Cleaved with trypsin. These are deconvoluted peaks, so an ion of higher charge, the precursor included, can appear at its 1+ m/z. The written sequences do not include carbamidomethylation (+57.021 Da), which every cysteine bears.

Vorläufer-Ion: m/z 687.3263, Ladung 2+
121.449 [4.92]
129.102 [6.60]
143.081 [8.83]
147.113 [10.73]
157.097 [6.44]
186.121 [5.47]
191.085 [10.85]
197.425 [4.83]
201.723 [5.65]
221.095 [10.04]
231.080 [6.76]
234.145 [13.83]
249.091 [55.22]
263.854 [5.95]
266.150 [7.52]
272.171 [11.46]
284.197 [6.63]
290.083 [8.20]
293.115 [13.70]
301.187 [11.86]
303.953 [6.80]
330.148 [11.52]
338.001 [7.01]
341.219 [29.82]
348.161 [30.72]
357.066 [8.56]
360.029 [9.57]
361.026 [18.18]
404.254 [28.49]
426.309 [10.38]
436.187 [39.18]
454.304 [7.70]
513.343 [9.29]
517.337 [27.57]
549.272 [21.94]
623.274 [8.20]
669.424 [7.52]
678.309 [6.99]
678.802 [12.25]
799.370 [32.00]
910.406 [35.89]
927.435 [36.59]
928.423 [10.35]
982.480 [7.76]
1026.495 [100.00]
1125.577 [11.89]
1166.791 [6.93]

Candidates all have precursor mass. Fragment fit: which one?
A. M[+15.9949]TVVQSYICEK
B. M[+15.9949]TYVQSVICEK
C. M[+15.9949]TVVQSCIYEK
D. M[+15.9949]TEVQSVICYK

A

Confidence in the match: almost certain, 99%
What each peak is: 147.11 y1 | 436.19 y3 | 549.27 y4 | 799.37 y6 | 927.44 y7 | 1026.50 y8 | 1125.58 y9 | 249.09 b2 | 348.16 b3 | 129.10 y1-H2O | 910.41 y7-NH3 | 231.08 b2-H2O | 330.15 b3-H2O | 221.10 a2 | 290.08 internal CE